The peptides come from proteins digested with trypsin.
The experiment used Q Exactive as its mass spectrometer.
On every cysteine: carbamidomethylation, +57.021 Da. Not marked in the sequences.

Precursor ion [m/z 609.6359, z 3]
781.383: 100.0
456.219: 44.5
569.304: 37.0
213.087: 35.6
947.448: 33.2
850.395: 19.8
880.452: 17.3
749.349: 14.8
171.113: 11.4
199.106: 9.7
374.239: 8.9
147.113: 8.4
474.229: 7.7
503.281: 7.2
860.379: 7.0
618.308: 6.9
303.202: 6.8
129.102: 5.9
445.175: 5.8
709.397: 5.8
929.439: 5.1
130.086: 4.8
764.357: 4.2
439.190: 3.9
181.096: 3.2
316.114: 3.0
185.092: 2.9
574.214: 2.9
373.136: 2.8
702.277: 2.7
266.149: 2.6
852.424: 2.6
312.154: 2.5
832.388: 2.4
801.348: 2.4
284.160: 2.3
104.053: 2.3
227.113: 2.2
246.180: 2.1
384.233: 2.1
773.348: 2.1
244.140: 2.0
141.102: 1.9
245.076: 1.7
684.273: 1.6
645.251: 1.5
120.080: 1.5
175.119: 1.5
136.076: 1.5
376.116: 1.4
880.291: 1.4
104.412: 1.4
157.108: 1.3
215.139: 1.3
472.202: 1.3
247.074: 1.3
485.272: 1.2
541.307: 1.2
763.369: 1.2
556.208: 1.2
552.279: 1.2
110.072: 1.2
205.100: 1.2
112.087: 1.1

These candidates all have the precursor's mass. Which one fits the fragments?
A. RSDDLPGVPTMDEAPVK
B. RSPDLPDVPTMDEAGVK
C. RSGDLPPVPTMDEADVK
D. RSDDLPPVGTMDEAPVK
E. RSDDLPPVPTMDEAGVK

B, that is, RSPDLPDVPTMDEAGVK.

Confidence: 99%
Ion assignments: 104.053 immonium M; 112.087 immonium R-NH3; 129.102 y_1-H2O; 130.086 y_1-NH3; 147.113 y_1; 171.113 internal-PT-CO; 181.096 internal-PT-H2O; 185.092 internal-SP; 199.106 internal-PT; 213.087 internal-PD; 227.113 b_2-NH3; 244.140 b_2; 245.076 internal-DE; 246.180 y_2; 247.074 internal-MD; 303.202 y_3; 312.154 internal-PDV; 316.114 internal-DEA; 373.136 internal-DEAG; 374.239 y_4; 376.116 internal-MDE; 439.190 b_4-NH3; 445.175 internal-PTMD; 456.219 b_4; 474.229 y_9^2+; 485.272 y_5-H2O; 503.281 y_5; 541.307 a_5; 552.279 b_5-NH3; 569.304 b_5; 574.214 internal-PTMDE; 618.308 y_6; 645.251 internal-PTMDEA; 749.349 y_7; 763.369 b_7-H2O; 764.357 b_7-NH3; 781.383 b_7; 832.388 y_8-H2O; 850.395 y_8; 880.452 b_8; 929.439 y_9-H2O; 947.448 y_9